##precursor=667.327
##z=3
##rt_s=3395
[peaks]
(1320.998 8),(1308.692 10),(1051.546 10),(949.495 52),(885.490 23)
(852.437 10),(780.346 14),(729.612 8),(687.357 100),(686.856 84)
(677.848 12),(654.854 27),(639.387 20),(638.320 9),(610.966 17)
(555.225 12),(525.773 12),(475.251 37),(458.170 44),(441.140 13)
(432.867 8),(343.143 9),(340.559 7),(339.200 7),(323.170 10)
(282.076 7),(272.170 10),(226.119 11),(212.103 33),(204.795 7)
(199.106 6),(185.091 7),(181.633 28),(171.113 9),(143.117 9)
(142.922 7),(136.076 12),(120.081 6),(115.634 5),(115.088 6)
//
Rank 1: VAPNMDPPQTPSAFM(ox)KPR
Estimated probability: 0.90
Chemical formula: C87H138N24O26S2 | Theoretical neutral mass: 1998.9656 Da | Share of listed intensity explained: 65% | Backbone bonds with an ion: 7 of 17 | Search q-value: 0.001 | From protein: ATP synthase subunit delta', mitochondrial (At5g47030, Q96252) | Location: 45-62 | Neutral mass: 1998.959 Da
Identified fragments: 272.170: y2 +PR; 852.437: y7; 949.495: y8 +P; 475.251: y8++; 525.773: y9++ +T; 638.320: y11++ +PQ; 686.856: y12++ +P; 171.113: b2 +VA; 885.490: y8-CH4SO; 654.854: y12-CH4SO++; 677.848: y12-H2O++; 143.117: a2; 323.170: int(PPQ); 343.143: int(PNM); 458.170: int(PNMD); 555.225: int(PNMDP); 120.081: Imm-F; 687.357: y12++ 13C

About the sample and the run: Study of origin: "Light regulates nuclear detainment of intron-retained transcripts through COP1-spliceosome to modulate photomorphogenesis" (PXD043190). Source species: Arabidopsis thaliana. Recorded for this sample: genotype: DCS2 overexpression (YFP tag); treatment: immunoprecipitation bait DCS2 (YFP tag). Digestion was done with trypsin. Data were collected with HCD fragmentation on Orbitrap Fusion.